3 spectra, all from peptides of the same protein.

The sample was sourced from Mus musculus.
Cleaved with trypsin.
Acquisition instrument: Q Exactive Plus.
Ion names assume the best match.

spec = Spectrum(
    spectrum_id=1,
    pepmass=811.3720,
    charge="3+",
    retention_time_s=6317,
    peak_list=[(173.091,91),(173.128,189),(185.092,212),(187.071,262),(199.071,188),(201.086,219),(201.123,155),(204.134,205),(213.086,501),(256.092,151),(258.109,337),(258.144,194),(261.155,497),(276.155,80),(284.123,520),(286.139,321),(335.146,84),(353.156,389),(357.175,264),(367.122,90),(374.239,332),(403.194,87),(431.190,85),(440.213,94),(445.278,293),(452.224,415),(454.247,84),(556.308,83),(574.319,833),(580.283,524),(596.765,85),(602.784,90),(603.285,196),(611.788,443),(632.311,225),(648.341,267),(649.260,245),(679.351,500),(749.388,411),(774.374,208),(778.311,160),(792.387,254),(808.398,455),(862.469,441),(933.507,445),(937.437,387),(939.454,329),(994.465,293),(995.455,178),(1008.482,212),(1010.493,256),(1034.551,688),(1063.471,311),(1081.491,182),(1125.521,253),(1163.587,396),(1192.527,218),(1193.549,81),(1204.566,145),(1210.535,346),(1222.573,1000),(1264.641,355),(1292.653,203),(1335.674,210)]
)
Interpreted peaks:
204.13 y2
261.16 y3
374.24 y4
445.28 y5
574.32 y6
792.39 y7
939.45 y8
1010.49 y9
1125.52 y10
1222.57 y11
611.79 y11^2
353.16 b3
452.22 b4
580.28 b5
679.35 b6
808.40 b7
937.44 b8
994.47 b9
1081.49 b10
1210.54 b11
556.31 y6-H2O
774.37 y7-H2O
1204.57 y11-H2O
602.78 y11-H2O^2
199.07 b2-NH3
335.15 b3-H2O
1063.47 b10-H2O
1192.53 b11-H2O
596.77 b11-H2O^2
173.09 EA-CO internal
185.09 PD-CO internal
187.07 EG internal
201.09 EA internal
213.09 PD internal
284.12 PDA internal
357.18 QVE internal
431.19 PDAF internal
649.26 PDAFW[+31.9898] internal
Possible identities:
1. SQHVQVEEGSEPDAFW[+31.9898]EALGGK (probable, 90%)

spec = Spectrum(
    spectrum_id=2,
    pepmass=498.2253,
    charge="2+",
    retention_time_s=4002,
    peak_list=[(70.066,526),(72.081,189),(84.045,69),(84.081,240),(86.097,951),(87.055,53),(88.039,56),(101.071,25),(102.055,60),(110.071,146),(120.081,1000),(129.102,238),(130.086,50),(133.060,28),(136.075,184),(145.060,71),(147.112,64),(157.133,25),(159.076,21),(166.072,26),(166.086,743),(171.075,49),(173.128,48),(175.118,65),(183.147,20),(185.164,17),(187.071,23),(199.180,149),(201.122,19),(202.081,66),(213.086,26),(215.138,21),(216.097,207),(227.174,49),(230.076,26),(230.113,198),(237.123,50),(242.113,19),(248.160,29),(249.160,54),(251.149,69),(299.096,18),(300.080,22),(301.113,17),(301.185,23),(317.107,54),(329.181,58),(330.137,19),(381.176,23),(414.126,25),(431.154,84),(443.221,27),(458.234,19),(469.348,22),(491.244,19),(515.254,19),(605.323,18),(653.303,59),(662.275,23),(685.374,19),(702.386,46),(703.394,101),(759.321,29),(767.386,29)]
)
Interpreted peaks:
166.09 y1
237.12 y2
145.06 b2
216.10 b3
329.18 b4
443.22 b5
759.32 b8
301.19 a4
159.08 DA-CO internal
187.07 DA internal
202.08 NS internal
230.08 ND internal
299.10 SND-H2O internal
301.11 NDA internal
317.11 SND internal
86.10 immonium L/I
87.06 immonium N
88.04 immonium D
120.08 immonium F
Possible identities:
1. SGALNSNDAF (secure, 99%)

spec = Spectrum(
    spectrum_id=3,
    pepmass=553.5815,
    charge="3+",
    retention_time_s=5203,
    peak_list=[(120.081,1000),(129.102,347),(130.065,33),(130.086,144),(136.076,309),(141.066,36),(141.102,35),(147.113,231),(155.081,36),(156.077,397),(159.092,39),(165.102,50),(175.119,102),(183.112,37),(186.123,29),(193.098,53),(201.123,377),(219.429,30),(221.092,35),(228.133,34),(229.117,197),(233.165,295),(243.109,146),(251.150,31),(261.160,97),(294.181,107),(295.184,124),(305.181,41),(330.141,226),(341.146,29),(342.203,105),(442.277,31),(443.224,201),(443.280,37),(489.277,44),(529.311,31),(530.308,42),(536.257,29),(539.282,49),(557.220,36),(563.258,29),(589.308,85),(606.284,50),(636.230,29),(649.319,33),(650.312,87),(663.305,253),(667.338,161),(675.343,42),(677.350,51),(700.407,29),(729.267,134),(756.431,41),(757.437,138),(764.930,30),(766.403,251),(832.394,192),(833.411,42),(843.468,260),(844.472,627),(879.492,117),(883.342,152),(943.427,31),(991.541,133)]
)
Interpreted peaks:
156.08 y1
243.11 y2
330.14 y3
443.22 y4
606.28 y5
663.31 y6
833.41 y8
557.22 b5
729.27 b7
883.34 b9
228.13 GLG internal
341.15 PDQ internal
136.08 immonium Y
Possible identities:
1. DPDQTDGPGLGYLSSH (secure, 99%)

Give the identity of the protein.
Gelsolin (Gsn, P13020).

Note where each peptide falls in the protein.
DPDQTDGPGLGYLSSH (396-411), SGALNSNDAF (583-592), SQHVQVEEGSEPDAFWEALGGK (625-646).

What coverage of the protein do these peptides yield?
48 out of 780 residues (6%).